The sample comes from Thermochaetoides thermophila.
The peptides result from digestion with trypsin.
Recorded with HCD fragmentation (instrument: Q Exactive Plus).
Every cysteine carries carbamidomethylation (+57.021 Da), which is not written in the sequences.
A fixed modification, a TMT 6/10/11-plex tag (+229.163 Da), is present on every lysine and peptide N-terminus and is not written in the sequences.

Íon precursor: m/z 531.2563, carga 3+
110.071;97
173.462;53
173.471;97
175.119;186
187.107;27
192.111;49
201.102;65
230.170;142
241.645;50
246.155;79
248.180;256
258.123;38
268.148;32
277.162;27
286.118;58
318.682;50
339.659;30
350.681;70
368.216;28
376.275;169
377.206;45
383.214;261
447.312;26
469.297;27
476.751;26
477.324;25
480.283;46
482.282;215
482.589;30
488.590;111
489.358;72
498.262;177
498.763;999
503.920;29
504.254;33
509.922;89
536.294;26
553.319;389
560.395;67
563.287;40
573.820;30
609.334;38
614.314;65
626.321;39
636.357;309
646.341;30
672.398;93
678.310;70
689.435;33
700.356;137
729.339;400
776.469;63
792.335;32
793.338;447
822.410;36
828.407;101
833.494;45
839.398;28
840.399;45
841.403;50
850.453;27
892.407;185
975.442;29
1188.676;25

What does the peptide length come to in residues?
Its length is 11 residues.

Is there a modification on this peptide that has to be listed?
The answer is yes: oxidation on M1 and oxidation on M6.

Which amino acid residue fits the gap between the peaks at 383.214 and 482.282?
They sit 99.068 apart, and that matches valine (V) (residue mass 99.068).

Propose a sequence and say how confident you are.
M[+15.9949]WDDVM[+15.9949]AVHAR
ID confidence: secure, 99%
Also possible: nothing close

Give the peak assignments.
793.338 -> b(4); 729.339 -> b(4)-CH4SO; 553.319 -> y(5); 636.357 -> y(6)-CH4SO; 383.214 -> y(3); 482.282 -> y(4); 175.119 -> y(1); 892.407 -> b(5); 230.170 -> intact tag; 700.356 -> y(6); 828.407 -> b(5)-CH4SO; 110.071 -> immonium H; 509.922 -> precursor-CH4SO+++; 246.155 -> y(2); 678.310 -> b(3); 350.681 -> y(6)++; 614.314 -> b(3)-CH4SO; 241.645 -> y(4)++; 318.682 -> y(6)-CH4SO++; 192.111 -> y(3)++; 377.206 -> b(1); 563.287 -> b(2); 975.442 -> b(6)-CH4SO; 850.453 -> y(8)-CH4SO; 277.162 -> y(5)++; 536.294 -> y(5)-NH3

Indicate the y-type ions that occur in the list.
y1, y2, y3, y4, y5 and y6.

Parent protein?
Peroxisomal hydratase-dehydrogenase-epimerase (CTHT_0039010, G0S3V4, Chaetomium thermophilum), residues 408 to 418.

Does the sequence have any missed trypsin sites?
No, none.

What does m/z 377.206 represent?
The identity of the m/z 377.206 peak is b(1): the first residue (M), charge 1+.